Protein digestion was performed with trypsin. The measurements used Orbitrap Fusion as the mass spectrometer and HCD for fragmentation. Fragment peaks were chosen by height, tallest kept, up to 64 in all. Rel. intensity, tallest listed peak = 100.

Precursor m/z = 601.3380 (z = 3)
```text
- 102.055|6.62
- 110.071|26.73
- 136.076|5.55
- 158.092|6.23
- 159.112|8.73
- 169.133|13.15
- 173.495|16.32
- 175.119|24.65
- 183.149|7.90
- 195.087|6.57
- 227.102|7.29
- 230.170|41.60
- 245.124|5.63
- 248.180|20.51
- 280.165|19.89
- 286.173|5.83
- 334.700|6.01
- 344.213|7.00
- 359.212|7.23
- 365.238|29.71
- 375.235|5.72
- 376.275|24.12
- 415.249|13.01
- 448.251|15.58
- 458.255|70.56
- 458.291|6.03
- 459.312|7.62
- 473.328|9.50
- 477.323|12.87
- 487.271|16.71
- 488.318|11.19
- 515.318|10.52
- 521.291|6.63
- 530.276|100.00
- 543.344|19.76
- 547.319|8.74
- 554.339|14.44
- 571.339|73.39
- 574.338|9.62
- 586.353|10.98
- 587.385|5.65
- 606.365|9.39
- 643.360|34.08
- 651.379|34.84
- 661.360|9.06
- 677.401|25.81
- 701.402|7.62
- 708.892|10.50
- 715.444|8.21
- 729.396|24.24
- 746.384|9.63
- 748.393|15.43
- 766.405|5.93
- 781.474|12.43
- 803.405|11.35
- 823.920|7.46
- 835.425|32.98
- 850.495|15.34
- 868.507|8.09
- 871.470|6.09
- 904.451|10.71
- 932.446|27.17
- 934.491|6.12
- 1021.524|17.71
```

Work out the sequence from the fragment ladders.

The precursor, m/z 601.3380 with charge state 3+, has neutral mass 1800.992 Da.

The y ladder begins at 19.018 (water plus a proton) and is read from the C-terminus:
y1 175.119: +156.101 = R
y(n) 448.251: +273.132 = a gap (could be C(+57.02) + L/I, in either order)
y(n) 547.319: +99.068 = V
y(n) 661.360: +114.041 = N
y(n) 748.393: +87.033 = S
y(n) 835.425: +87.032 = S
y(n) 934.491: +99.066 = V
y(n) 1021.524: +87.033 = S
Delta mass, final y ion to intact peptide (MH+): 780.48 = a gap (residues unknown)

b ladder from the N-terminus, baseline proton = 1.007:
b1 344.213: +343.206 = N with the terminal +229.16
b2 458.255: +114.042 = N
b3 571.339: +113.084 = L/I
b5 781.474: +210.135 = a gap (could be L/I + P, in either order)
b6 868.507: +87.033 = S

These singly charged ions give only part of the sequence: (tmt)-NNL(210.135 Da)SVSSNV(273.132 Da)R. Any L could be I.

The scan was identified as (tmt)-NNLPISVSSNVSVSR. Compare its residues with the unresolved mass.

The gap of 210.135 is PI, calculated 210.137.
The gap of 273.132 is SVS, calculated 273.132.
Whole peptide: calculated 1800.990 Da, measured 1800.992.

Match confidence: almost certain
Peaks accounted for: 175.119 -> y1, 448.251 -> y4, 547.319 -> y5, 661.360 -> y6, 748.393 -> y7, 835.425 -> y8, 934.491 -> y9, 1021.524 -> y10, 344.213 -> b1, 458.255 -> b2, 571.339 -> b3, 781.474 -> b5, 868.507 -> b6, 158.092 -> y1-NH3, 245.124 -> y2-NH3, 850.495 -> b6-H2O, 543.344 -> a3, 286.173 -> internal VSV, 230.170 -> tag ion
Probable second peptide in the scan: (tmt)-WVAC(cam)GEPVAETK(tmt), 3+, precursor 602.33. Ions: 376.275 -> y1, 477.323 -> y2, 515.318 -> b2, 586.353 -> b3, 606.365 -> y3, 677.401 -> y4, 746.384 -> b4, 803.405 -> b5, 932.446 -> b6